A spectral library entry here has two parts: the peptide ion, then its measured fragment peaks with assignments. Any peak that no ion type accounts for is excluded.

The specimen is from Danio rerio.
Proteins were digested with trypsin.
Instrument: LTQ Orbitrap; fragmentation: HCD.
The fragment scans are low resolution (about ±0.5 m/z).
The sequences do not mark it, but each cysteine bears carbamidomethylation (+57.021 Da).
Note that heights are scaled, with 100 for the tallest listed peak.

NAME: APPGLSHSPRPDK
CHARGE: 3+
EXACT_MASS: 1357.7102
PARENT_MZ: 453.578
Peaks
129.15 <14> = y1-18
141.12 <43> = a2
147.18 <13> = y1
169.14 <14> = b2
295.29 <8> = a4
341.19 <11> = y3-18 or y6-18^2
350.44 <11> = y6^2
397.71 <9> = y11^3
430.29 <41> = y12^3
523.37 <17> = b6
596.11 <100> = y11^2
612.38 <17> = y5
613.49 <5> = y5 13C
644.67 <12> = y12^2
699.36 <7> = y6
836.48 <4> = y7
923.52 <7> = y8
1093.69 <3> = y10
Conf.: 99%

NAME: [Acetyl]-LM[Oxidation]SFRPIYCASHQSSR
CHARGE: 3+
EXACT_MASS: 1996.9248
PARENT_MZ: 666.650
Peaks
128.12 <39> = a1
136.04 <14> = imm Y
239.20 <8> = y4^2
244.02 <4> = y2-18
285.02 <8> = b2-18
307.77 <11> = y5^2
349.17 <12> = y3
351.12 <9> = y6^2
452.19 <4> = b7^2
460.27 <4> = y4-17
477.22 <20> = y4
533.91 <5> = b8^2
614.17 <20> = y5 or b9^2
660.73 <56> = prec-18^3
701.25 <24> = y6
702.29 <5> = y6 13C
731.27 <3> = y12^2
772.38 <14> = y7
805.03 <13> = y13^2
839.61 <12> = y14-18^2
848.53 <100> = y14^2
903.59 <13> = b7 or b15-18^2
922.07 <38> = y15^2
932.32 <11> = y8
1066.42 <7> = b8
1095.44 <7> = y9
1297.45 <3> = b10
1305.56 <4> = y11
1367.50 <3> = b11-17
1384.53 <4> = b11
Conf.: 85%